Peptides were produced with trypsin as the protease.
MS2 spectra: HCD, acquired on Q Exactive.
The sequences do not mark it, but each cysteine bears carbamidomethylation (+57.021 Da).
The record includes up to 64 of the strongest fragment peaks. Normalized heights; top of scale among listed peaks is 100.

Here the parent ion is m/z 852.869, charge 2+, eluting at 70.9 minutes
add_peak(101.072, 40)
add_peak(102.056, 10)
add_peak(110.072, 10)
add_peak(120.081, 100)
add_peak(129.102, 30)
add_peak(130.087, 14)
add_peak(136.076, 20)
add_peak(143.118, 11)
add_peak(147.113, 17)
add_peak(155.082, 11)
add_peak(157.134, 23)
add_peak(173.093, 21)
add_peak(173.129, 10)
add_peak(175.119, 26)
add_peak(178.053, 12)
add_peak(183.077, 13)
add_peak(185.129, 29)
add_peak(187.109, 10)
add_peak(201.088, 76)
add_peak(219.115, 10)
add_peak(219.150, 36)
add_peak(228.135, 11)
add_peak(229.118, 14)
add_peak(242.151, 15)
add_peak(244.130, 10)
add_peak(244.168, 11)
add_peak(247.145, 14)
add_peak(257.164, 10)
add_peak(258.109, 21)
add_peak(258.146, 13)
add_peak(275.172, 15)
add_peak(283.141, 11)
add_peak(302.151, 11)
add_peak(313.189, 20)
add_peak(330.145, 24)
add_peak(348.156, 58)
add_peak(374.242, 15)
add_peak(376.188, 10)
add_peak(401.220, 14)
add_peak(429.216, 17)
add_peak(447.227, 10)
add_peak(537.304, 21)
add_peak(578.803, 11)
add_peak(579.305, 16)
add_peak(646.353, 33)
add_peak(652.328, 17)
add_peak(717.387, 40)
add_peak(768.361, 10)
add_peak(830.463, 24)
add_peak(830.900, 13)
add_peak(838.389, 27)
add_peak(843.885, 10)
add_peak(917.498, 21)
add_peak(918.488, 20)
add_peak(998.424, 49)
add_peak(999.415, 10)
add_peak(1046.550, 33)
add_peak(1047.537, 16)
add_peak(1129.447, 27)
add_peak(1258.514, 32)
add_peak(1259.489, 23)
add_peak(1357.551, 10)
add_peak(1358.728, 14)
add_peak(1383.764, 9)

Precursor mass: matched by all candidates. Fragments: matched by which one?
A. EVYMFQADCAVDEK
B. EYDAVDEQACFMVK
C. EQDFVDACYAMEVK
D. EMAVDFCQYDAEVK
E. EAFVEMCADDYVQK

Option: E; peptide: EAFVEMCADDYVQK.

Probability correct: 99%
Ions assigned:
101.072 imm Q
102.056 a1
120.081 imm F
129.102 y1-18
130.087 y1-17
136.076 imm Y
147.113 y1
173.093 a2
183.077 b2-18
201.088 b2
219.115 int AF
219.150 int FV-28
228.135 int VQ
229.118 int VE
247.145 int FV
257.164 y2-18
258.146 y2-17
275.172 y2
330.145 b3-18
348.156 b3
374.242 y3
376.188 int FVE
429.216 b4-18
447.227 b4
537.304 y4
652.328 y5
838.389 y7
998.424 y8
1258.514 y10